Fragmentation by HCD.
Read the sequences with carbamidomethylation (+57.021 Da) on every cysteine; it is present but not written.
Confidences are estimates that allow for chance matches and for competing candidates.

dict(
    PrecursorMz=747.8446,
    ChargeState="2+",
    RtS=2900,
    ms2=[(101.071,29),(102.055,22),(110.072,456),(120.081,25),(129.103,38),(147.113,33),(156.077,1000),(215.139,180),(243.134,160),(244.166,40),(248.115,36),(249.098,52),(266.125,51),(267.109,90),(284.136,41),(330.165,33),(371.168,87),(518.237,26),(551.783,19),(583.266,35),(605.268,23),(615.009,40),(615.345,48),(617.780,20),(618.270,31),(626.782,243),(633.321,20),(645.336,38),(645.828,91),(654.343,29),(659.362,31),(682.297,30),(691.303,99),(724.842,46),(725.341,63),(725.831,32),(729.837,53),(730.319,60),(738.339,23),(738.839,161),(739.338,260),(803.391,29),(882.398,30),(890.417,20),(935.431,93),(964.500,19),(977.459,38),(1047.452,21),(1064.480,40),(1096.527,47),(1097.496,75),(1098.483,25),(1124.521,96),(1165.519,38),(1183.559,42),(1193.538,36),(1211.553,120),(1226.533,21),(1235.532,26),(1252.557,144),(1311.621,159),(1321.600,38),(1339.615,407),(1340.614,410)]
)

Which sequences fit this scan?
LESTESRSSFSQH
Conf.: near certain

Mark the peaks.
{"Imm-Q": 101.071, "Imm-E": 102.055, "Imm-H": 110.072, "Imm-F": 120.081, "y1": 156.077, "a2": 215.139, "b2": 243.134, "y2-18": 266.125, "y2-17": 267.109, "y2": 284.136, "b3": 330.165, "y3": 371.168, "y4": 518.237, "y10^2": 583.266, "y5": 605.268, "y11-18^2": 617.780, "y11-17^2": 618.270, "y11^2": 626.782, "y12-18^2": 682.297, "y12^2": 691.303, "precursor-18^2": 738.839, "precursor-17^2": 739.338, "b7": 803.391, "b8": 890.417, "y8": 935.431, "b9": 977.459, "y9-17": 1047.452, "y9": 1064.480, "a10": 1096.527, "b10": 1124.521, "y10": 1165.519, "a11": 1183.559, "b11-18": 1193.538, "b11": 1211.553, "y11-17": 1235.532, "y11": 1252.557, "a12": 1311.621, "b12-18": 1321.600, "b12": 1339.615, "b12 iso1": 1340.614}

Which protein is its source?
Prelamin-A/C (LMNA, P02545), residues 421 to 433.